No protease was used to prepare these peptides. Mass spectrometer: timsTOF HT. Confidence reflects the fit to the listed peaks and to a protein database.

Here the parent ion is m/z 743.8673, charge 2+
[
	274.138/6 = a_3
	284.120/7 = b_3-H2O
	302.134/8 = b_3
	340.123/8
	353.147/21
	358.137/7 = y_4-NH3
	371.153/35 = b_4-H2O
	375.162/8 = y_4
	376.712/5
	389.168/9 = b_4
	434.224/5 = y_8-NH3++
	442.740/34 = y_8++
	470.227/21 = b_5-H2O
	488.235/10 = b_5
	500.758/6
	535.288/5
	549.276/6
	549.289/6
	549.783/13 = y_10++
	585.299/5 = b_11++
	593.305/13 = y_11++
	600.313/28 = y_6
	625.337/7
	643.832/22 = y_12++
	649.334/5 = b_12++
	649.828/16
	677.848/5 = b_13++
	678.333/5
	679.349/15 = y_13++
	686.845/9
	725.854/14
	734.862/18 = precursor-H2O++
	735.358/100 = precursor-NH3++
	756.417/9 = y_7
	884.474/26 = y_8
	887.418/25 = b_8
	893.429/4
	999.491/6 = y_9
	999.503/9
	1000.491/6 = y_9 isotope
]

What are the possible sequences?
* (+42.01)-SATSVDQRPKGQGN	99%

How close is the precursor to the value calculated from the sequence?
m/z (calc) = 743.8659; error = +1.9 ppm.

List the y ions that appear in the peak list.
y4, y6, y7, y8, y9, y10, y11, y12 and y13.

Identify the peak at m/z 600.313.
What appears at m/z 600.313 is y_6, namely the last 6 residues (PKGQGN), charge 1+.

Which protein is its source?
YTH domain-containing family protein 3 (Ythdf3, Q8BYK6), residues 2 to 15.